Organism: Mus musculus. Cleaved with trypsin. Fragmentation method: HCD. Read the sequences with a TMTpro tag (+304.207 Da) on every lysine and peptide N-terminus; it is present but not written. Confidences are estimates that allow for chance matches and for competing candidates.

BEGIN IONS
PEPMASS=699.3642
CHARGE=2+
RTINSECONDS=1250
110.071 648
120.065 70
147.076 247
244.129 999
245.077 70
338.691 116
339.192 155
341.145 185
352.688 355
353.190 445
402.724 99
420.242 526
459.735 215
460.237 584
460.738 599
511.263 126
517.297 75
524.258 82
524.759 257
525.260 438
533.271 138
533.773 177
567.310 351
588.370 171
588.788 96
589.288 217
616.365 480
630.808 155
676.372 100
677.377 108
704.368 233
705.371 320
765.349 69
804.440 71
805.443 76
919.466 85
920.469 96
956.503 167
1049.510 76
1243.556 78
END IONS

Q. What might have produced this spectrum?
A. DPVPQDPTPQ (confidence 99%)

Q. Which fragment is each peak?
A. y1 = 147.076, y2 = 244.129, b1 = 420.242, b2 = 517.297, b3 = 616.365, b6 = 956.503, y7-NH3 = 765.349, a3 = 588.370, int(PQD) = 341.145

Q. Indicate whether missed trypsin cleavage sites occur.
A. It has none.

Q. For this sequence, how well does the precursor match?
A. The error is -1.5 ppm relative to the theoretical m/z of 699.3652.

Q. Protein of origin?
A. TBC1 domain family member 10A (Tbc1d10a, P58802), residues 470 to 479.